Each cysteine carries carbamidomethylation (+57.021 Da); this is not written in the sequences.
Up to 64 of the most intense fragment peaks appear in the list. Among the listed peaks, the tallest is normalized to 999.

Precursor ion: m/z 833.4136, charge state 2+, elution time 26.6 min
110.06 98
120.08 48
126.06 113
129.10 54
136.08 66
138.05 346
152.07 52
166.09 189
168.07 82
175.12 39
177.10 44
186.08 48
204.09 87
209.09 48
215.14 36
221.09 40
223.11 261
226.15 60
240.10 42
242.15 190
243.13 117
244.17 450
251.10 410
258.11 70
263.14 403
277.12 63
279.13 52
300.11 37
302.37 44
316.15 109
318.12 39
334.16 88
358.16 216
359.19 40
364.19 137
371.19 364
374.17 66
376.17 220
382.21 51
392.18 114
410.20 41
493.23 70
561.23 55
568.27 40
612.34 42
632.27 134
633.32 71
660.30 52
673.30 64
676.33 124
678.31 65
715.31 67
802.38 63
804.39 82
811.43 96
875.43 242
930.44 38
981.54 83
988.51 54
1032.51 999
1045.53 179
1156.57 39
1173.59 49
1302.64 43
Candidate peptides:
#1 SYIEQGIAQGM(ox)LDPK (near certain, 99%)
Modified residues: oxidation on M11
Mass error: +2.8 ppm
Share of listed intensity explained: 42%
Neutral mass: 1664.813 Da
Residues whose order the peaks leave open: S1-Y2, G10-L12, P14-K15
Peak identities:
mz,ion
244.17,y(2)
251.10,b(2)
371.19,int(IEQ)
223.11,a(2)
875.43,y(8)
242.15,int(GIA)
1045.53,y(10)
364.19,b(3)
676.33,y(6)
811.43,y(8)-CH4SO
981.54,y(10)-CH4SO
804.39,y(7)
493.23,b(4)
136.08,imm. Y
678.31,b(6)
226.15,y(2)-H2O
988.51,y(9)
129.10,y(1)-H2O
660.30,b(6)-H2O
1173.59,y(11)
1302.64,y(12)
612.34,y(6)-CH4SO
359.19,y(3)
1156.57,y(11)-NH3

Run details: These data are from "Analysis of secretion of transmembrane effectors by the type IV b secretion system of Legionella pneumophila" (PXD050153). Sample species: Legionella pneumophila. The protease here was trypsin. Which instrument and fragmentation? Q Exactive and HCD.